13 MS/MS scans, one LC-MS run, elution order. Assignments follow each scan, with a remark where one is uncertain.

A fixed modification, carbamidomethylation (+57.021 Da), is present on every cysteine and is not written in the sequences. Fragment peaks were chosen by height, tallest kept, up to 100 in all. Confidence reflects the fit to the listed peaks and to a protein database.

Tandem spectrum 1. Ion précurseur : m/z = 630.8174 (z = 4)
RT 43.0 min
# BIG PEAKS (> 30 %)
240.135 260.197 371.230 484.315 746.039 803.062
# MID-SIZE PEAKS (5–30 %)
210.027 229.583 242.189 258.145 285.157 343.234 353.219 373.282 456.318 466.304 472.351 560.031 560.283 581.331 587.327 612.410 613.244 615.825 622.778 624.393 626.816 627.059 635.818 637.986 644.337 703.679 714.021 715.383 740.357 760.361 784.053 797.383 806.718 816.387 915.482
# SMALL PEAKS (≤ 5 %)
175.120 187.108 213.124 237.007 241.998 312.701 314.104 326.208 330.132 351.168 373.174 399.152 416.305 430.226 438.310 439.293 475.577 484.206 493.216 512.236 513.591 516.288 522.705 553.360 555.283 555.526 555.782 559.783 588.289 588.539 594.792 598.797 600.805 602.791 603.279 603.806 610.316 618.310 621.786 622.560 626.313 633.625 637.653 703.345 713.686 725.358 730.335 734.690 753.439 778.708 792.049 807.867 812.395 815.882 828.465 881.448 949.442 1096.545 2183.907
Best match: IGNPLDRDTNHGPQ(deam)NHEAHLRK [tentative] or IGNPLDRDTNHGPQN(deam)HEAHLRK [tentative]
Positional isomers that this scan does not fully resolve.
Protein match: Cytosolic 10-formyltetrahydrofolate dehydrogenase (Aldh1l1, Q8R0Y6)
Position in protein: 736-757
Organism: Mus musculus
Precursor neutral mass: 2519.240 Da
Annotation for the first candidate: y19+++ (746.039); y21+++ (803.062); y11++ (644.337); y5+ (624.393); y20+++ (784.053); y10++ (615.825); y16+++ M+1 (637.986); b3+ (285.157); y18+++ M+1 (714.021); y11-NH3++ (635.818); b15++ M+1 (816.387); y6+ (753.439); b15++ (815.882); y18+++ (713.686); y5++ (312.701); y16+++ (637.653); y19++++ (559.783); y20++++ M+1 (588.539); b6+ (610.316); y12+++ (475.577); y20++++ (588.289); b8+ (881.448); parent-H2O++++ (626.313); b10+ (1096.545); b21+++ (792.049); y4+ (553.360); y3+ (416.305); y13+++ (513.591)

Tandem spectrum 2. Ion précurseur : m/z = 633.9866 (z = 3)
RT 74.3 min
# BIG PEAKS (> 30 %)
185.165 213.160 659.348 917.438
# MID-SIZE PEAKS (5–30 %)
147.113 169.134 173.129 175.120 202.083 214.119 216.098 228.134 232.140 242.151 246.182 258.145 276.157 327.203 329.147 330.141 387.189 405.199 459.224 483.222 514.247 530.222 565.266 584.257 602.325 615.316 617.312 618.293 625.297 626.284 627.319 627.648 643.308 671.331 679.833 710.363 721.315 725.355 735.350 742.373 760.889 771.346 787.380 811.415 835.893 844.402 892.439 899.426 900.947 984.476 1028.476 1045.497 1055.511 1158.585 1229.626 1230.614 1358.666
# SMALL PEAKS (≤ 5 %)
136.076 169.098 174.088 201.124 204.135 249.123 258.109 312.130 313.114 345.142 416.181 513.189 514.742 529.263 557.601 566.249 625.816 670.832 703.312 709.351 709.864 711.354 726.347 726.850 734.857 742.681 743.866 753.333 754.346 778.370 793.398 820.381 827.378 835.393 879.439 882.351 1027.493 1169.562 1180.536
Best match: not identified
Precursor neutral mass: 1898.938 Da

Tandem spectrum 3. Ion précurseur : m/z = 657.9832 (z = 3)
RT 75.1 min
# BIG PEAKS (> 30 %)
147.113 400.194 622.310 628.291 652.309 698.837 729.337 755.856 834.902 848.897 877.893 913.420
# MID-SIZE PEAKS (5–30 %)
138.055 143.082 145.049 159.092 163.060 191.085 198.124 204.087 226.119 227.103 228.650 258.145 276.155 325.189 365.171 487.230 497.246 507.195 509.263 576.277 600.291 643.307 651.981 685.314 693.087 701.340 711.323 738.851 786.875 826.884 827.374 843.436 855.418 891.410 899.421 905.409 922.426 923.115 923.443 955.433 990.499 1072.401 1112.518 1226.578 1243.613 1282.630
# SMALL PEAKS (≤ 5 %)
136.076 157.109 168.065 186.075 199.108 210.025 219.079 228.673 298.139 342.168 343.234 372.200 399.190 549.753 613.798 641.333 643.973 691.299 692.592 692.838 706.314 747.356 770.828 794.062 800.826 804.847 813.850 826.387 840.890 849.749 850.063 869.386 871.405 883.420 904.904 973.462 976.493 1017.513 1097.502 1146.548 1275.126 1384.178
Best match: RNQ(deam)PMTPEAVRDNWEK [tentative] or RN(deam)QPMTPEAVRDNWEK [tentative]
Positional isomers that this scan does not fully resolve.
Protein match: Peroxisomal multifunctional enzyme type 2 (Hsd17b4, P51660)
Position in protein: 260-275
Organism: Mus musculus
Precursor neutral mass: 1970.928 Da
Annotation for the first candidate: b15++ (913.420); b14++ (848.897); y1+ (147.113); b12++ (698.837); b13++ (755.856); b6+ (729.337); b5+ (628.291); parent-NH3+++ (652.309); b3+ (400.194); y10++ (622.310); y15-H2O++ (899.421); y10+ (1243.613); parent-H2O+++ (651.981); y8++ (509.263); y2-H2O+ (258.145); imm W (159.092); y4+ (576.277); b8+ (955.433); y2+ (276.155); int Q(deam)P (227.103); b4+ (497.246); y13++ (786.875); b15-NH3++ M+1 (905.409); a6+ (701.340); b6++ (365.171); a5+ (600.291); y10-NH3+ (1226.578); b6-H2O+ (711.323); b11++ (641.333); y9+ (1146.548); b15-NH3++ (904.904); b13-NH3++ (747.356); b7+ (826.387); y10-NH3++ (613.798); int TP (199.108); int TPEA (399.190); a3+ (372.200); y8+ (1017.513); int PEA (298.139); y5+ (691.299)

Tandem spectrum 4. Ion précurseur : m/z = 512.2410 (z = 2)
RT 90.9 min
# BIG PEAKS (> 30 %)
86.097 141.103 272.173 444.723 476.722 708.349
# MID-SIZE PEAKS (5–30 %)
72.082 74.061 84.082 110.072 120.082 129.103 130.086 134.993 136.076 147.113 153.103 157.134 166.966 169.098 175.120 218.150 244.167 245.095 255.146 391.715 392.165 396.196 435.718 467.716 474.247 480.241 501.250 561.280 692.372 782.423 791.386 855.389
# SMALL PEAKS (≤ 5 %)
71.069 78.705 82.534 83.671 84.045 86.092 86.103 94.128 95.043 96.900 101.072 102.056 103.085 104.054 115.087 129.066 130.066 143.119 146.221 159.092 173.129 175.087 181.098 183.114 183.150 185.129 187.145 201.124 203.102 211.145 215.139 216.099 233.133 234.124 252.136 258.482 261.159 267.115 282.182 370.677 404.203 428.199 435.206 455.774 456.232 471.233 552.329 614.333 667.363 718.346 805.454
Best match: APM(ox)FSW(ox)PR [leaning]
Precursor neutral mass: 1022.467 Da
Annotation: y7++ (476.722); y2+ (272.173); y5+ (708.349); y7-CH4SO++ (444.723); a2+ (141.103); y4+ (561.280); y6-CH4SO+ (791.386); b2+ (169.098); imm F (120.082); y7-H2O++ (467.716); y6-CH4SO++ (396.196); y6+ (855.389); parent-CH4SO++ (480.241); y1+ (175.120); y3+ (474.247); y2-NH3+ (255.146); int PM(ox)F (392.165); imm M (104.054); b3-CH4SO+ (252.136); y6++ (428.199); imm W (159.092)

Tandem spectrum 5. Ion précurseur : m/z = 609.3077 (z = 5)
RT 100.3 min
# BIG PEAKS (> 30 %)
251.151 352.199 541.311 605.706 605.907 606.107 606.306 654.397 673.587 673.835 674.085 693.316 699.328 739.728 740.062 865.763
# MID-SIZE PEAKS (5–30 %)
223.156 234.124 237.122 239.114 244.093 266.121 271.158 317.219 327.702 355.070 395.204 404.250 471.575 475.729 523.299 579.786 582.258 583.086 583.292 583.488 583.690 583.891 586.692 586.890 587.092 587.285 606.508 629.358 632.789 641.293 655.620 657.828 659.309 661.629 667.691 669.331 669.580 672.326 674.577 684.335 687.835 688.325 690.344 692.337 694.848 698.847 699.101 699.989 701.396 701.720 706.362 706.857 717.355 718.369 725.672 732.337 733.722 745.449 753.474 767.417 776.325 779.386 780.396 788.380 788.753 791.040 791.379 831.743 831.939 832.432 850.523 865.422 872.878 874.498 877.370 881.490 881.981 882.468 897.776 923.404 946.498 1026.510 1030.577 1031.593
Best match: IHTPTGTHFCEVEQMRNGPPVIHSGIK [confident]
Mods: only the fixed ones
Elemental formula: C132H208N40O39S2
Calculated mass: 3041.4964 Da
Protein match: Uricase (Uox, P25688)
Position in protein: 132-158
Organism: Mus musculus
Precursor neutral mass: 3041.502 Da
Annotation: b2+ (251.151); b18+++ (699.328); parent-NH3^5 (605.907); parent-NH3^5 M+1 (606.107); y5+ (541.311); y6+ (654.397); parent-NH3^5 M+2 (606.306); parent-H2O^5 (605.706); b3+ (352.199); y23+++ M+1 (865.763); y4+ (404.250); y8+ (850.523); y23+++ (865.422); y26^5 M+2 (587.092); y26^5 M+1 (586.890); a2+ (223.156); y15++ (831.939); parent-NH3^5 M+3 (606.508); y26^5 (586.692); y6++ (327.702); y16++ (881.490); y5++ (271.158); int IHSG (395.204); y7+ (753.474); y22+++ (831.743); y24+++ (897.776); y14++ (767.417); y12-NH3++ (629.358); b7-H2O+ (690.344); y18+++ (684.335); y5-H2O+ (523.299); b11++ (641.293); y3+ (317.219)

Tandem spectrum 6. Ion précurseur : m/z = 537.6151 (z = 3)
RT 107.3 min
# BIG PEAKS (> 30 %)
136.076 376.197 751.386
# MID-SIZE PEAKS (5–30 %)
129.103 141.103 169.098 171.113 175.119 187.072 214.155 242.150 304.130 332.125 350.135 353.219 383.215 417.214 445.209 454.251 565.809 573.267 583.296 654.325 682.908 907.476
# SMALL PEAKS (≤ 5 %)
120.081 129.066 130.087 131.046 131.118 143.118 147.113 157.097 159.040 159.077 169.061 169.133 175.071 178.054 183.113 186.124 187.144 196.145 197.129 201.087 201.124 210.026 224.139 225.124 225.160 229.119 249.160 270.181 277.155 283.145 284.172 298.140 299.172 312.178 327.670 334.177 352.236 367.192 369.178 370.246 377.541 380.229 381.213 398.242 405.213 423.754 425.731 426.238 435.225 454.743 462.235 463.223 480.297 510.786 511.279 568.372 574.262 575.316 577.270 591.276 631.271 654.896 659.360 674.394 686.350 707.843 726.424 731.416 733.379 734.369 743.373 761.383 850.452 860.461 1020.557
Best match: EGYLQIGVPAQ(deam)AAHR [confident]
Mods: deamidation on Q11
Elemental formula: C71H111N21O22
Calculated mass: 1609.8213 Da
Protein match: Liver carboxylesterase 1 (Ces1, Q8VCC2)
Position in protein: 522-536
Organism: Mus musculus
Precursor neutral mass: 1609.823 Da
Annotation: y7++ (376.197); y7+ (751.386); imm Y (136.076); y5+ (583.296); y4+ (454.251); int LQ (242.150); int GV-CO (129.103); y9+ (907.476); y1+ (175.119); b3+ (350.135); int PA (169.098); b4-H2O+ (445.209); int PA-CO (141.103); y8-NH3++ (417.214); y3+ (383.215); b5-H2O+ (573.267); int LQ-CO (214.155); b3-H2O+ (332.125); b2+ (187.072); int IG (171.113); int PAQ(deam) (298.140); b7+ (761.383); int YL-CO (249.160); b5+ (591.276); y10+ (1020.557); y10++ (510.786); int QIG (299.172); b2-H2O+ (169.061); y2+ (312.178); int VP (197.129); int QIGV (398.242); b8+ (860.461); int YLQ (405.213); int GYLQ (462.235); b6-H2O+ (686.350); y8++ (425.731); y8+ (850.452); b4+ (463.223); int PAQ(deam)A (369.178); int IGV (270.181); b7-H2O+ (743.373); a4+ (435.225); int YL (277.155); int GYL (334.177); y6++ (327.670); int GV (157.097); int IG-CO (143.118); int AQ(deam) (201.087); a2+ (159.077); int VP-CO (169.133); int PAQ(deam)AAH (577.270)

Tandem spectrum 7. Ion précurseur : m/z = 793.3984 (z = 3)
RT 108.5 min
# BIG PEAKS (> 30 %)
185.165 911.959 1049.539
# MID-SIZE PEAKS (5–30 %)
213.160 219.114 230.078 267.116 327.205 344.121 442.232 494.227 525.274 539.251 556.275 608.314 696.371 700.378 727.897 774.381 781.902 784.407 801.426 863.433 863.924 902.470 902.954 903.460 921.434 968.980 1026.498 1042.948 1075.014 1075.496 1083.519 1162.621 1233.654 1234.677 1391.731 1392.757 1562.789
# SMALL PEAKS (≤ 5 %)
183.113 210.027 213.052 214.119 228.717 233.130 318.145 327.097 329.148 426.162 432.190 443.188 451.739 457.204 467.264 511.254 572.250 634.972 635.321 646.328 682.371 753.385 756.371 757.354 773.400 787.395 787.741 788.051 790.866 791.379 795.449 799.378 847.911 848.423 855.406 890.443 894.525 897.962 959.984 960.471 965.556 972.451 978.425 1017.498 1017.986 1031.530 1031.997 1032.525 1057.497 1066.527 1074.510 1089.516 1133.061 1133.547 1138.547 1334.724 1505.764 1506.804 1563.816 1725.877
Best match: IVNDNPYGNGTAIFTTN(-nh3)GATARK [leaning]
Precursor neutral mass: 2377.173 Da
Annotation: y18++ (911.959); y10+ (1049.539); a2+ (185.165); y9+ (902.470); y18-NH3++ (903.460); y21++ (1083.519); y19++ (968.980); y11+ (1162.621); y16++ (781.902); b2+ (213.160); y8+ (801.426); y17++ (863.433); int ND (230.078); y10++ (525.274); y12+ (1233.654); int NDN (344.121); y20++ (1026.498); y18-H2O++ (902.954); b5+ (556.275); b4+ (442.232); y16+ (1562.789); b3+ (327.205); y8-NH3+ (784.407); y14++ (696.371); b5-NH3+ (539.251); y14+ (1391.731); y7+ (700.378); y21-NH3++ (1075.014); y19-NH3++ (960.471); y7-H2O+ (682.371); int NPYG (432.190); y10-NH3+ (1032.525); b8-H2O+ (855.406); int VND (329.148); y9++ (451.739); y21-H2O++ (1074.510); parent-H2O+++ (787.395); y15+ (1505.764); y20-NH3++ (1017.986); y16-NH3++ (773.400); int VN (214.119); y10-H2O+ (1031.530); b6-H2O+ (635.321); y15++ (753.385); y13+ (1334.724); int VNDN (443.188); int PYG (318.145); y22++ (1133.061); y19-H2O++ (959.984); y17+ (1725.877); y20-H2O++ (1017.498)

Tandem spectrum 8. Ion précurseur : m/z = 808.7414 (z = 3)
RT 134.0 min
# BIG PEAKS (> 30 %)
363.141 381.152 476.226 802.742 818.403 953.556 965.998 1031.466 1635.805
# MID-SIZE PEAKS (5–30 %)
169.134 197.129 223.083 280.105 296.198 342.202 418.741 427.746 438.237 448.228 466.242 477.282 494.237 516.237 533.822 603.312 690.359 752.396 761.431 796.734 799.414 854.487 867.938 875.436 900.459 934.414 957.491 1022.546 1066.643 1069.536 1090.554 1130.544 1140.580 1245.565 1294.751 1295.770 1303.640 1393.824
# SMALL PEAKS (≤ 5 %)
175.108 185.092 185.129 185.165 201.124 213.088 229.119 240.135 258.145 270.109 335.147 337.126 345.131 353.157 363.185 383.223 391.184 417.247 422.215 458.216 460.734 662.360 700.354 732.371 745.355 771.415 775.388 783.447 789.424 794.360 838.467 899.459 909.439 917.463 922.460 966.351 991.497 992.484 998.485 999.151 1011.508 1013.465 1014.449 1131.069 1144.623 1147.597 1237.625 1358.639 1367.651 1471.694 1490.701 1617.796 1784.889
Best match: (fo)-HGGTIPVVPTAEFQDRISGASEK [tentative]
Precursor neutral mass: 2423.202 Da
Annotation: y18++ (965.998); y15++ (818.403); b4-H2O+ (363.141); b4+ (381.152); parent-H2O+++ (802.742); y15+ (1635.805); b5-H2O+ (476.226); int PV (197.129); b5+ (494.237); y16++ (867.938); a5+ (466.242); int PVV (296.198); b22-H2O++ (1130.544); int PV-CO (169.134); b3+ (280.105); y19++ (1022.546); b2+ (223.083); a8+ (761.431); y10+ (1090.554); y18-NH3++ (957.491); b7+ (690.359); a7+ (662.360); b8+ (789.424); y11+ (1237.625); a4+ (353.157); b8-H2O+ (771.415); int IS (201.124); y3+ (363.185); y2-H2O+ (258.145); y15-H2O+ (1617.796)

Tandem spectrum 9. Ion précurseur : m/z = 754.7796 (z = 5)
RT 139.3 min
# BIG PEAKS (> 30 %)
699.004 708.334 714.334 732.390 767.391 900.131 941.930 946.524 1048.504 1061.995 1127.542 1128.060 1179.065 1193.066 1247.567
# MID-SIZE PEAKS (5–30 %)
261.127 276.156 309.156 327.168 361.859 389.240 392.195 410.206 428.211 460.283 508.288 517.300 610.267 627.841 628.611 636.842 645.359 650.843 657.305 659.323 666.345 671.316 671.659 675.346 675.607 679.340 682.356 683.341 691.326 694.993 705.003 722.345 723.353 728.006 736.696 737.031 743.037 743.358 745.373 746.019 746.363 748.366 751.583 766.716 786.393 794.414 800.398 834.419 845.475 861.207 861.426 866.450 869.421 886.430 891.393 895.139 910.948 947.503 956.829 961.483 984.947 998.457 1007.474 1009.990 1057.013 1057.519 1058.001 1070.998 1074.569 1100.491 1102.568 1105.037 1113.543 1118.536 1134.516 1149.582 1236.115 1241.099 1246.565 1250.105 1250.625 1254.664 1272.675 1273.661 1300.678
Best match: VISHAISEHVEDAGVHS(fo)GDATLMLPTQTISQGAIEK [leaning] or VISHAISEHVEDAGVHSGDAT(fo)LMLPTQTISQGAIEK [doubtful]
Positional isomers that this scan does not fully resolve.
Precursor neutral mass: 3768.862 Da
Annotation for the first candidate: y7+ (732.390); b21-H2O++ (1061.995); b22++ (1127.542); b21+++ (714.334); y9+ (946.524); b23++ (1193.066); y21++ (1113.543); b22-H2O++ (1118.536); y12++ (636.842); b21++ (1070.998); b14++ (723.353); y12+ (1272.675); y12-H2O++ (627.841); y8+ (845.475); y12-H2O+ (1254.664); int PTQ (327.168); int PTQ-H2O (309.156); y5+ (517.300); y10+ (1074.569); y21-NH3++ (1105.037); b19++ (984.947); y6+ (645.359); y3+ (389.240); b12++ (659.323); y4+ (460.283); y2+ (276.156); b5+ (508.288)

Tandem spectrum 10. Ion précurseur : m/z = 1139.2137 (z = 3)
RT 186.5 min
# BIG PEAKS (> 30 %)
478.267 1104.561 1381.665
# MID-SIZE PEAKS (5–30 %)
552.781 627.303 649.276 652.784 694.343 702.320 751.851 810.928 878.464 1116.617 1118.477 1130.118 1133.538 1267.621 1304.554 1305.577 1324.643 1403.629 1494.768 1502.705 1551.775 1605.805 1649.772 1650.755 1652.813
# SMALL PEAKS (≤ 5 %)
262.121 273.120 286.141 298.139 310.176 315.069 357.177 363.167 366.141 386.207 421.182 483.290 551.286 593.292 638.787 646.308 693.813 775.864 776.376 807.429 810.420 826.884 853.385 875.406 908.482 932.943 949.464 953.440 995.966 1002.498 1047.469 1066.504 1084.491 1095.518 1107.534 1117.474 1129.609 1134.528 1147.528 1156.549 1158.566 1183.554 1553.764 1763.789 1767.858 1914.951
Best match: GYSFGHPS(fo)SVAGEVVFNTGLGGYPEALTDPAYK [tentative] or GYSFGHPSS(fo)VAGEVVFNTGLGGYPEALTDPAYK [tentative]
Positional isomers that this scan does not fully resolve.
Protein match: Carbamoyl-phosphate synthase [ammonia], mitochondrial (Cps1, Q8C196)
Position in protein: 58-90
Organism: Mus musculus
Precursor neutral mass: 3414.619 Da
Annotation for the first candidate: y10+ (1104.561); y13+ (1381.665); y4+ (478.267); b15+ (1502.705); b14+ (1403.629); y12+ (1324.643); y6+ (694.343); b13+ (1304.554); b13++ (652.784); y15+ (1551.775); b14++ (702.320); y11+ (1267.621); y10++ (552.781); b16+ (1649.772); int PEALTD (627.303); b15++ (751.851); y8+ (878.464); b6+ (649.276); y14+ (1494.768); parent-NH3+++ (1133.538); y16+ (1652.813); b11+ (1118.477); y5+ (593.292); y2+ (310.176); b10+ (1047.469); b17+ (1763.789); y7+ (807.429); b23-H2O++ (1147.528); b18++ (932.943); int FNT (363.167); b23++ (1156.549); int GEV (286.141); int VAGE (357.177); y15++ (776.376); b22-NH3++ (1066.504); int NTGL (386.207); int NTG (273.120); int FN (262.121); int PEA (298.139)

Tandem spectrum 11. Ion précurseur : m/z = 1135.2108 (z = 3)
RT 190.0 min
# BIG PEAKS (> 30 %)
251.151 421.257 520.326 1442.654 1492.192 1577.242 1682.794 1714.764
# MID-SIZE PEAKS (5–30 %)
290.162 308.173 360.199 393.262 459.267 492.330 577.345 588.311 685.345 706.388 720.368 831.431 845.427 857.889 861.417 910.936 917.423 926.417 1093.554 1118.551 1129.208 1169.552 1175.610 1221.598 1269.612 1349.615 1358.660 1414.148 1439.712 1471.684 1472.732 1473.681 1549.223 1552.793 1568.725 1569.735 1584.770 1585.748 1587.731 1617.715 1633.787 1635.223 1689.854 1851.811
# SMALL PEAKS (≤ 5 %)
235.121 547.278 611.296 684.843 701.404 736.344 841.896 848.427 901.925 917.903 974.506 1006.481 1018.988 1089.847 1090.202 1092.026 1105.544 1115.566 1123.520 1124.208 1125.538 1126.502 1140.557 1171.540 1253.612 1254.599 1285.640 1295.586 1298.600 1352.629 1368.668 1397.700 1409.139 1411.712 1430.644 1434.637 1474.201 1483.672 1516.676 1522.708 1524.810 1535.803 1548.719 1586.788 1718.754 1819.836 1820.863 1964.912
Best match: unidentified
Precursor neutral mass: 3402.611 Da

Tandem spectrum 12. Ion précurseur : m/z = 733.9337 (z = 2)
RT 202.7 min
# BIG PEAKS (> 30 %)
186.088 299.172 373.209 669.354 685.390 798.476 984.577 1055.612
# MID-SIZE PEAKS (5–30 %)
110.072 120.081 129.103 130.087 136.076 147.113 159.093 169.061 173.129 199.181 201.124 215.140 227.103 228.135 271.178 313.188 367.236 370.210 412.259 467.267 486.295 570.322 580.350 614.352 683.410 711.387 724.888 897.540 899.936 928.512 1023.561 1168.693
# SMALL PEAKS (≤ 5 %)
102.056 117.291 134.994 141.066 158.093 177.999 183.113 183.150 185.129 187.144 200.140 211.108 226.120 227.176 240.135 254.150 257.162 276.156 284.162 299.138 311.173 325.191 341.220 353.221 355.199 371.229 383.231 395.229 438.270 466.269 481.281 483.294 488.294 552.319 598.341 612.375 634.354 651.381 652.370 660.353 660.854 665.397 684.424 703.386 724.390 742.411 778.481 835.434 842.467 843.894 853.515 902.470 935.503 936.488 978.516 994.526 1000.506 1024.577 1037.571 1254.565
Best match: ANLIASVLAQIPQ(deam)K [confident]
Mods: deamidation on Q13
Elemental formula: C66H115N17O20
Calculated mass: 1465.8504 Da
Protein match: UDP-glucuronosyltransferase 2A3 (Ugt2a3, Q8BWQ1)
Position in protein: 321-334
Organism: Mus musculus
Precursor neutral mass: 1465.853 Da
Annotation: b3+ (299.172); b2+ (186.088); y3+ (373.209); y10+ (1055.612); y7+ (798.476); y9+ (984.577); y6+ (685.390); y4+ (486.295); y11+ (1168.693); y1-H2O+ (129.103); y1+ (147.113); b4+ (412.259); b6+ (570.322); int NL (228.135); y5+ (614.352); int PQ(deam) (227.103); b2-NH3+ (169.061); int LI-CO (199.181); a3+ (271.178); y8+ (897.540); int LAQ (313.188); y1-NH3+ (130.087); int IASV (371.229); b7-H2O+ (651.381); b4-NH3+ (395.229); int LI (227.176); b5-NH3+ (466.269); b7-NH3+ (652.370); y3-H2O+ (355.199); int NL-CO (200.140); y2+ (276.156); b9+ (853.515); b5+ (483.294); a2+ (158.093); int NLI (341.220); int IA (185.129); b6-H2O+ (552.319)

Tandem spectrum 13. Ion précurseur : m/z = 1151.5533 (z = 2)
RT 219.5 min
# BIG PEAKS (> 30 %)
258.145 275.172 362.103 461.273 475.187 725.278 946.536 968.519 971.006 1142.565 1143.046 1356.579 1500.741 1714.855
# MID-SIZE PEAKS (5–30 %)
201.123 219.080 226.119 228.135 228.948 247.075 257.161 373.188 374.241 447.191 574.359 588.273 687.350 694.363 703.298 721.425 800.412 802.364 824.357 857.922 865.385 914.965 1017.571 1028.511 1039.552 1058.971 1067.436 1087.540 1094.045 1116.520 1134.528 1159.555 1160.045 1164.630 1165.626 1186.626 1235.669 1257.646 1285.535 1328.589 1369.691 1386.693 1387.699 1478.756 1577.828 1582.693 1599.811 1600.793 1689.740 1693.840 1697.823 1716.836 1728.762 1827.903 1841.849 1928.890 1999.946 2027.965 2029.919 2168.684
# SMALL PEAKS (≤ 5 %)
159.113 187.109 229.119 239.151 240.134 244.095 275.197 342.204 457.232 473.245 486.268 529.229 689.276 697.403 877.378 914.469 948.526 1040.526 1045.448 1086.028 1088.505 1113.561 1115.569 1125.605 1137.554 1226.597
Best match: DMDLIDVNEAFAPQFLSVQK with a sodium ion in place of a proton (+21.982 Da); the site is not settled [fairly confident]
Protein match: 3-ketoacyl-CoA thiolase, mitochondrial (Acaa2, Q8BWT1)
Position in protein: 313-332
Organism: Mus musculus
Precursor neutral mass: 2301.092 Da
Annotation: b3+ (362.103); b4+ (475.187); parent-NH3++ (1143.046); y8+ (946.536); y13+ (1500.741); y4+ (461.273); y2-NH3+ (258.145); b12+ (1356.579); y15+ (1714.855); parent-H2O++ (1142.565); y17++ (971.006); y2+ (275.172); b18+ (2027.965); b6+ (703.298); a4+ (447.191); y2-H2O+ (257.161); y14++ (800.412); y3+ (374.241); y19++ (1094.045); y9+ (1017.571); b7+ (802.364); a2+ (219.080); b5+ (588.273); y12+ M+1 (1387.699); y15++ (857.922); y12+ (1386.693); y14+ (1599.811); b16+ (1841.849); int PQ (226.119); b2+ (247.075); y5+ (574.359); y11+ (1235.669); y16+ (1827.903); int PQF (373.188); y15-NH3+ (1697.823); y10+ M+1 (1165.626); y6+ (721.425); y10+ (1164.630); a18+ (1999.946); b11+ (1285.535); int VQ (228.135); b15+ (1728.762); y12-NH3+ (1369.691); a12+ (1328.589); b9+ (1067.436); b17+ (1928.890); int LS (201.123); y18++ (1028.511); int DLID (457.232); int DLI (342.204); int PQFL (486.268); y16++ (914.469); int SV (187.109); int DL (229.119); int MDLI (473.245); int SV-CO (159.113)

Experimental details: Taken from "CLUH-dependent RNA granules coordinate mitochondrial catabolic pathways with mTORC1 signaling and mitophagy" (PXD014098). Species: Mus musculus. The sample: material: primary hepatocytes; genotype: liver-specific Cluh knockout. Digestion was done with trypsin. Note that the data were acquired on Q Exactive with HCD fragmentation.